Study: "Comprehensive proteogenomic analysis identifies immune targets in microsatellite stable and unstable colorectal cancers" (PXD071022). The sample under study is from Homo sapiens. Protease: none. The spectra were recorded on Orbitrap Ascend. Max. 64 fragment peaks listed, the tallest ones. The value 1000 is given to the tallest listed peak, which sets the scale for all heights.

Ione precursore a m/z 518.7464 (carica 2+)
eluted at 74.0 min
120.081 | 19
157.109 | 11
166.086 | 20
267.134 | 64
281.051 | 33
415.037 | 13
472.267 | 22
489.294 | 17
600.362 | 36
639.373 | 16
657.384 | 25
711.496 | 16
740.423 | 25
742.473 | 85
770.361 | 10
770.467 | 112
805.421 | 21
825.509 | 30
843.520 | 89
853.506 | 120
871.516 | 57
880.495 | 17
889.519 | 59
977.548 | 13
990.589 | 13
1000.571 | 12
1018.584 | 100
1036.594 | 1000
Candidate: ARPDGSWTF
Estimated confidence: fair, 70%
Precursor neutral mass: 1035.478 Da
Fragment assignments:
ion	m/z
y1	166.086
y2	267.134
b7	770.361
F immonium	120.081
Likely interfering peptide: RPAFKGLTF (2+, m/z 518.80): b4 472.267, b5 600.362, b6 657.384, b7 770.467, b8 871.516, y8 880.495